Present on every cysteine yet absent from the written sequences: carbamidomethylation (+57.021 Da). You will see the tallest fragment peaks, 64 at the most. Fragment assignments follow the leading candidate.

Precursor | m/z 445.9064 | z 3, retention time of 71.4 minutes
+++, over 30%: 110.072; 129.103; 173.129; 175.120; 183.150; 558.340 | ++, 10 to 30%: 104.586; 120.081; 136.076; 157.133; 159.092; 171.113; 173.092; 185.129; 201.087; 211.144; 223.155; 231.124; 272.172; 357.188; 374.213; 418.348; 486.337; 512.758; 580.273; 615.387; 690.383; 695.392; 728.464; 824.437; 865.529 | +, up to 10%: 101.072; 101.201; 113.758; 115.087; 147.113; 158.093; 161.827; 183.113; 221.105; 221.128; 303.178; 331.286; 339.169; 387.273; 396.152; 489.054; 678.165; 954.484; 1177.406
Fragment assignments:
H immonium 110.072
y_1-NH3 158.093
a_2 171.113
y_1 175.120
y_3 303.178
y_4-NH3 357.188
y_4 374.213
internal EEH 396.152
y_10++ 512.758
y_6 558.340
y_7 695.392
y_8 824.437
Proposed sequence: TPLAEEHLAAGAR, 99%
Formula: C57H94N18O19
Monoisotopic mass: 1334.6943 Da
Precursor error: +2.3 ppm
Explained intensity: 36%
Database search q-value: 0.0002
Taxon: Bordetella bronchiseptica
Observed mass: 1334.697 Da
Order not shown by the fragments: T1-L3, A4-E5, L8-A9, G11-A12
Probable second peptide in the scan: INDKHIEVIVR [z=3] - y_3 387.273, y_4 486.337, y_6 728.464, y_7 865.529

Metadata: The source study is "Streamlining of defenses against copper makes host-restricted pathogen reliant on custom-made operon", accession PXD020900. Taxonomy: Bordetella bronchiseptica. The sample: material: cells; medium: Stainer-Scholte medium. The proteins were cleaved with trypsin. What were the spectra measured on? Q Exactive.